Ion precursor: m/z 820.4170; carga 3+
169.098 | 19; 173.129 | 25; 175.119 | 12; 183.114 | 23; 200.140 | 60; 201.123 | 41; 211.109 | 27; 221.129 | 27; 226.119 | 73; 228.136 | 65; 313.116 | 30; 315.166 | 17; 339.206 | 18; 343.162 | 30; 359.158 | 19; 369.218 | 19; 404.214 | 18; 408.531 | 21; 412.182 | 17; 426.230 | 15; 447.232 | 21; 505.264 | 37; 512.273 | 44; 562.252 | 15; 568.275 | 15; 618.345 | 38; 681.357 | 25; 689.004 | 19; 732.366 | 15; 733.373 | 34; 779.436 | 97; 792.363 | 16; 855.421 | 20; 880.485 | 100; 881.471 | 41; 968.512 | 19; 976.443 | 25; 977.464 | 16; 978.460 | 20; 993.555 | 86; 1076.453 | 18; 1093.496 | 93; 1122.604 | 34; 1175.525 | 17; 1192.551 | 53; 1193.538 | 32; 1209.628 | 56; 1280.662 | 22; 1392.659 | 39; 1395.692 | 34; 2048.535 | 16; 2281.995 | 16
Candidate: NLDPQISSLVSLVDNMDITQEK, 99%
Mods: none; Molecular formula: C104H175N27O39S; Monoisotopic mass: 2458.2261 Da; Precursor error: +1.2 ppm; Bonds covered: 14 of 21; Observed mass: 2458.229 Da; Order not fixed by the main ion series: N1-L2, P4-Q5, S11-L12, N15-M16, Q20-K22
Marked peaks: 404.214 -> y3+, 505.264 -> y4+, 618.345 -> y5+, 733.373 -> y6+, 978.460 -> y8+, 1093.496 -> y9+, 1192.551 -> y10+, 1392.659 -> y12+, 228.136 -> b2+, 343.162 -> b3+, 568.275 -> b5+, 681.357 -> b6+, 855.421 -> b8+, 968.512 -> b9+, 1076.453 -> y9-NH3+, 1175.525 -> y10-NH3+, 211.109 -> b2-NH3+, 200.140 -> a2+, 315.166 -> a3+, 359.158 -> internal-TQE

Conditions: Source species: Plasmodium falciparum 3D7. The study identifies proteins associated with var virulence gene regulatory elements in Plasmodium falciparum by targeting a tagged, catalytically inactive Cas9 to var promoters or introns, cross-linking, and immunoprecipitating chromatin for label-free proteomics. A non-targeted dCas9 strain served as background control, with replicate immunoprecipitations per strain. Sample conditions: strain: 3D7. For digestion, trypsin was used. The instrument was Q Exactive HF-X, and the fragmentation method was HCD.